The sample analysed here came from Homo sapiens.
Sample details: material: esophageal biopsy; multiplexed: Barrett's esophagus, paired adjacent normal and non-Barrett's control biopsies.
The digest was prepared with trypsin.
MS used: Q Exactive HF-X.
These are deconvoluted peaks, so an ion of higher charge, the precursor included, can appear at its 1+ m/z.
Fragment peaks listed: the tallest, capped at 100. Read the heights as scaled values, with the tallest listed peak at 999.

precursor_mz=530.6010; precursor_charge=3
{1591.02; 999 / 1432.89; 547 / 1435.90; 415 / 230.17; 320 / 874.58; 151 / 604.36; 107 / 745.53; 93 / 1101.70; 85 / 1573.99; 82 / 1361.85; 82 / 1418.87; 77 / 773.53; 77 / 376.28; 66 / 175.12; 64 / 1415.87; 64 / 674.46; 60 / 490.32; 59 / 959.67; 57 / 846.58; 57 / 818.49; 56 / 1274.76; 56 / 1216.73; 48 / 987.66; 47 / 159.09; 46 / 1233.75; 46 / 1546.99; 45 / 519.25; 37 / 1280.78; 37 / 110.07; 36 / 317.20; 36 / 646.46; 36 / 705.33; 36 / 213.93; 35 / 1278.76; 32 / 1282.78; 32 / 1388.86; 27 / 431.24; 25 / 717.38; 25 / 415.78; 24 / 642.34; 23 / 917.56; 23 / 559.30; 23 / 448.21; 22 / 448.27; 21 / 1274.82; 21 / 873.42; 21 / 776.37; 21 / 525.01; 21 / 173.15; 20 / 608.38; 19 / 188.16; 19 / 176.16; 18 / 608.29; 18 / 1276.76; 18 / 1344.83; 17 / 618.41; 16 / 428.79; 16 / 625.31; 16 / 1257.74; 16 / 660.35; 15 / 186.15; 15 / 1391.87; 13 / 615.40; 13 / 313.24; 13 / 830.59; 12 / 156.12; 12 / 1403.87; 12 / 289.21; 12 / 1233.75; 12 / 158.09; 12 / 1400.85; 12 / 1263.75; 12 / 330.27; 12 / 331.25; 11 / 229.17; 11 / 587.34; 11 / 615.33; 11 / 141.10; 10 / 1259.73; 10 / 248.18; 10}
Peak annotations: 175.12 = y1+ +R; 448.21 = y4+ +GSE; 519.25 = y5+ +A; 705.33 = y6+ +W; 776.37 = y7+ +A; 873.42 = y8+ +P; 317.20 = b1+ +[TMT6plex]-S; 431.24 = b2+ +N; 559.30 = b3+ +Q; 660.35 = b4+ +T; 717.38 = b5+ +G; 158.09 = y1-NH3+; 642.34 = b4-H2O+; 289.21 = a1+; 159.09 = imm(W); 230.17 = tag ion
Putative peptide: [TMT6plex]-SNQTGPAWAGSER, 90%
Theoretical neutral mass: 1588.7797 Da
Mass error: +0.9 ppm
Matched intensity: 15%
Taxon: Homo sapiens